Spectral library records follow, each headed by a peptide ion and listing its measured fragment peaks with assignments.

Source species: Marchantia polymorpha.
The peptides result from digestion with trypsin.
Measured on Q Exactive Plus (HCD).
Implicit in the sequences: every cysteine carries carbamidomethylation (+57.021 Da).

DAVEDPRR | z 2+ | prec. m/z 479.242
100.076 5
102.055 5 imm(E)
104.053 6
104.071 5
110.072 5
112.087 6 imm(R-NH3)
122.081 9
129.102 30
130.086 7
141.065 6
147.113 15
159.076 12 a2
169.060 4 b2-H2O
175.119 28 y1
187.071 19 b2
201.123 6 internal VE-CO
214.640 100
229.119 4 internal VE
254.162 5 internal PR
272.150 5 y4²⁺
272.174 4
286.140 10 b3
360.029 4
364.689 7
386.207 6 y6²⁺
403.713 4
411.247 14 y3-NH3
412.716 5 y7-H2O²⁺
415.179 5 b4
421.727 40 y7²⁺
428.272 30 y3
430.231 6
469.737 5
470.239 6 precursor-H2O²⁺
470.727 9 precursor-NH3²⁺
543.304 4 y4
655.317 8 y5-NH3
672.340 5 y5
683.976 4
728.368 9
Estimated probability: 99%

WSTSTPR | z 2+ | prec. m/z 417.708
110.071 12
120.081 27
127.087 15
129.102 41
130.065 41
130.086 21
132.081 24
143.118 23
145.097 52
147.113 37
155.081 17
157.097 13
158.092 12 y1-NH3
159.091 100 imm(W)
170.060 31
173.092 38
175.119 48 y1
210.123 21
234.145 20
249.098 12
254.149 39
255.145 21 y2-NH3
257.092 20
258.144 13
262.137 12
272.172 26 y2
288.202 13
329.193 11
345.171 13
375.223 11
395.198 18
460.247 42 y4
466.241 21
468.257 16
561.299 55 y5
563.257 13
564.253 28
580.283 63
648.331 75 y6
663.319 18
Estimated probability: 99%

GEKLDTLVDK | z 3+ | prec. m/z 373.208
102.055 13 imm(E)
104.053 18
120.081 13
127.087 13
129.102 88 y1-H2O
130.086 31 y1-NH3
136.075 29
141.065 19
147.112 72 y1
159.076 59 a2
171.076 14
173.128 51
175.118 46
183.112 16
187.071 24 b2
187.143 16
201.123 100
217.081 14
262.139 65 y2
272.170 27
285.009 11
287.006 27
288.202 21
309.681 18
322.187 11
351.668 35
355.068 33
357.067 54
361.207 60 y3
375.200 14
387.186 11
416.297 21
459.244 20
474.292 15 y4
531.320 22
543.274 14 b5
618.355 26
644.321 19 b6
645.307 12
702.329 30
Estimated probability: 99%

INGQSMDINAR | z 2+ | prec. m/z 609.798
101.071 9 imm(Q)
129.102 49
130.086 9
131.118 8
136.076 14
147.112 18
172.071 9 internal NG
175.118 21 y1
183.076 12
183.113 16
186.087 8 internal GQ
200.102 25
200.139 9 a2
211.107 11 b2-NH3
227.113 11
228.133 32 b2
239.094 11
260.197 10
285.154 26 b3
299.061 9
355.069 48
360.200 17 y3
473.281 22 y4
477.241 29
546.325 11
572.204 12
588.308 27 y5
600.815 13
601.332 8
645.389 12
719.347 31 y6
800.391 13
801.391 18
802.389 19
806.380 100 y7
934.439 11 y8
974.560 8
991.461 66 y9
1089.577 15
1105.509 19 y10
Estimated probability: 99%

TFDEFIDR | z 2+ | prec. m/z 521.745
101.071 6
113.071 3
120.081 23 imm(F)
129.102 3
143.118 36
147.112 3
157.133 10
171.112 37
175.118 33 y1
176.107 5
177.102 5
185.128 13
199.107 4
221.128 100 a2
227.101 7
239.175 5
245.076 4 internal DE
249.122 12 b2
263.101 4 internal FD
273.118 4 y2-NH3
284.196 23
290.145 6 y2
299.061 3
301.058 4
327.238 4
355.233 10
364.150 5 b3
392.146 6 internal FDE
403.229 21 y3
518.256 10
550.297 17 y4
589.292 35
661.328 4 y5-H2O
679.338 23 y5
688.360 37
759.397 39
794.365 75 y6
872.480 27
941.433 6 y7
942.423 3
Estimated probability: 99%